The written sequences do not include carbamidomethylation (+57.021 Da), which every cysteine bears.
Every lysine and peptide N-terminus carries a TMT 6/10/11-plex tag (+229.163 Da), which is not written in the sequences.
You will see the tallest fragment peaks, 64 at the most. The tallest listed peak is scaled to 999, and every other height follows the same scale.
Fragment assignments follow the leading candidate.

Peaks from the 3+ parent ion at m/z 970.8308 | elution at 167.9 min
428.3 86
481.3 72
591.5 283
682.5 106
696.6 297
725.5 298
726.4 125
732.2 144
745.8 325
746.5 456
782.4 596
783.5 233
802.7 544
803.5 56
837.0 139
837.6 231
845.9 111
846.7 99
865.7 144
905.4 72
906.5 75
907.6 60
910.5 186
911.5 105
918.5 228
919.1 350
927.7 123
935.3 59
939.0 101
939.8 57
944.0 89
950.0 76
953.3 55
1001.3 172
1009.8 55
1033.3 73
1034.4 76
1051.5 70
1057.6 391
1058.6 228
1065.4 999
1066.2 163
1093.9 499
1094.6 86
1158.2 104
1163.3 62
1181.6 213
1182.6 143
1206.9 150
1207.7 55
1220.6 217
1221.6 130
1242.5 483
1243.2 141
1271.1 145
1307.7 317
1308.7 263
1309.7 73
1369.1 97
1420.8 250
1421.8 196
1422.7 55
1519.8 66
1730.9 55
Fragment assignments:
y(4)	428.3
y(7) +PEA	725.5
y(8) +G	782.4
y(9) +Q	910.5
y(10) +F	1057.6
y(11) +Y	1220.6
y(12) +S	1307.7
y(13) +L	1420.8
y(14) +V	1519.8
y(16)(2+) +PL	865.7
y(17)(2+) +M[+15.9949]	939.0
b(10)	1181.6
b(10)(2+)	591.5
b(12)(2+) +PL	696.6
b(13)(2+) +V	745.8
b(14)(2+) +L	802.7
b(15)(2+) +S	845.9
b(16)(2+) +Y	927.7
b(17)(2+) +F	1001.3
b(18)(2+) +Q	1065.4
b(19)(2+) +G	1093.9
b(22)(2+) +PEA	1242.5
b(23)(2+) +G	1271.1
b(25)(2+) +PV	1369.1
y(23)-18(2+)	1158.2
b(15)-18(2+)	837.0
b(16)-18(2+)	918.5
b(21)(2+) or y(24)-18(2+)	1206.9
y(7) 13C	726.4
y(8) 13C	783.5
y(9) 13C	911.5
y(10) 13C	1058.6
b(10) 13C	1182.6
y(11) 13C	1221.6
y(12) 13C	1308.7
y(13) 13C	1421.8
Putative IDs:
- HNPGGPSSAM[+15.9949]PLVLSYFQGPEAGPVR, 0.99
Formula: C127[13C]4H201N34[15N]O38S | Explained intensity: 75% | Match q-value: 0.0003 | From protein: Retinol-binding protein 3 (Rbp3, P49194) | Organism: Mus musculus | Residues whose order the peaks leave open: H1-A9, P11-L12, P20-A22, P24-V25

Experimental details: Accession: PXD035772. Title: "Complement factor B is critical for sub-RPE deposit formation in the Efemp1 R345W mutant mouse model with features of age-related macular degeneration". Sample origin: Mus musculus. The peptides come from proteins digested with trypsin. The instrument was Orbitrap Fusion Lumos, and the fragmentation method was CID. Fragment masses are of low resolution, good to about 0.5 m/z.